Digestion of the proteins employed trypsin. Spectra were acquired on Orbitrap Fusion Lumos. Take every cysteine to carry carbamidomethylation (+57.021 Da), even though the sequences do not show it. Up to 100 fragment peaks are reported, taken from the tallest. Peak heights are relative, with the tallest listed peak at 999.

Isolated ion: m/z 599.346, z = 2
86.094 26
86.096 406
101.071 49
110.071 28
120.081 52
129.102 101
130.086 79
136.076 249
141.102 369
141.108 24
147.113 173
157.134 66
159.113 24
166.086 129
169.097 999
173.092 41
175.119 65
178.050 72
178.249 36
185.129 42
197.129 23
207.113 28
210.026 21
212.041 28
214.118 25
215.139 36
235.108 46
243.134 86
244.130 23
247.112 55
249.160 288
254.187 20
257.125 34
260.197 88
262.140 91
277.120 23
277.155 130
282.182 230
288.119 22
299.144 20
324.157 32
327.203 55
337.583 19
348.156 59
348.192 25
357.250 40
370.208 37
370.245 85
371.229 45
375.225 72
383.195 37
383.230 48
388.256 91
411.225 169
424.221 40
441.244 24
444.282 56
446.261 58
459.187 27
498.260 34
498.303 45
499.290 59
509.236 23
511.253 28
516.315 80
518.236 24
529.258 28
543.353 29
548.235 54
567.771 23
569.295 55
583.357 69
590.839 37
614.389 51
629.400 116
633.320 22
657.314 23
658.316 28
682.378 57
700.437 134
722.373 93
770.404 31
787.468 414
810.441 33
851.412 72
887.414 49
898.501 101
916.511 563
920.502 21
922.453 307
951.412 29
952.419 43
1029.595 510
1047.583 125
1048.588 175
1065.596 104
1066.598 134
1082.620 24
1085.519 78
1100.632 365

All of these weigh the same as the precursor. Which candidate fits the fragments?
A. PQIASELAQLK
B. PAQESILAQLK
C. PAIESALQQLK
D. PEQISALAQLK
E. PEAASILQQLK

C: PAIESALQQLK. Count of matched b and y ions: 5 for A, 7 for B, 17 for C, 5 for D and 9 for E.

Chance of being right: 99%
Annotated peaks: imm L/I at 86.096, imm Q at 101.071, y1-18 at 129.102, y1-17 at 130.086, a2 at 141.102, y1 at 147.113, internal AI-28 at 157.134, b2 at 169.097, internal AI at 185.129, internal IE-28 at 215.139, internal IE at 243.134, a3 at 254.187, internal QQ at 257.125, y2 at 260.197, b3 at 282.182, internal ESA at 288.119, internal LQQ at 370.208, y3-18 at 370.245, y3-17 at 371.229, a4 at 383.230, y3 at 388.256, b4 at 411.225, internal ALQQ at 441.244, b5 at 498.260, y4-18 at 498.303, y4-17 at 499.290, y4 at 516.315, b6 at 569.295, precursor-17^2 at 590.839, y5 at 629.400, b7 at 682.378, y6 at 700.437, y7 at 787.468, b8 at 810.441, y8-18 at 898.501, y8 at 916.511, y9 at 1029.595, y10-18 at 1082.620, y10 at 1100.632